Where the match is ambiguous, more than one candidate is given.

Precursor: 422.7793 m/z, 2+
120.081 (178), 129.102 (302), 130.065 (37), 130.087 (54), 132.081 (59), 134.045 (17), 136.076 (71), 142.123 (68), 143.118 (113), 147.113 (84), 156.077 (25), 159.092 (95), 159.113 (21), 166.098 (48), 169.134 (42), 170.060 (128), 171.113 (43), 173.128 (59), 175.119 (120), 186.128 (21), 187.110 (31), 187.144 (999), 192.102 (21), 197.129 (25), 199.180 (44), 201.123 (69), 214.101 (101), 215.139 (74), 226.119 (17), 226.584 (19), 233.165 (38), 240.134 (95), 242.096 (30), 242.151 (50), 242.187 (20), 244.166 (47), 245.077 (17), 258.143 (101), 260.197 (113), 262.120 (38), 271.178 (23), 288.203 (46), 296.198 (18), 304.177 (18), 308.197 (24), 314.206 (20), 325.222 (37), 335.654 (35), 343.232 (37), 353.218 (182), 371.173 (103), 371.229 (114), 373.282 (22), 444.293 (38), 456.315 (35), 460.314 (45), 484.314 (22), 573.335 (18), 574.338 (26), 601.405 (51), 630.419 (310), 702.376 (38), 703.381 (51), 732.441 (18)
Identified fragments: y1 +K (147.113), y2 +I (260.197), y3 +L (373.282), y4 +S (460.314), y6 +GI (630.419), b2 +TI (215.139), y1-18 (129.102), y1-17 (130.087), y2-18 (242.187), b2-18 (197.129), a2 (187.144), a3 (244.166), internal GIS-18 (240.134), internal GIS (258.143), internal ISL-18 (296.198), internal ISL (314.206), internal IGIS (371.229)
Best candidate: TIGISLIK (0.99)
Modified residues: none
Calculated mass: 843.5430 Da
Explained intensity: 50%
Bond coverage: 5 of 7
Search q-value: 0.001
Measured neutral mass: 843.544 Da
Order taken from the database: T1-I2, G3-I4

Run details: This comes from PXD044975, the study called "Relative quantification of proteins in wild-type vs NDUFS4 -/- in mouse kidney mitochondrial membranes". Sample species: Mus musculus. The protease here was trypsin. Instrument and fragmentation method: Q Exactive HF, HCD.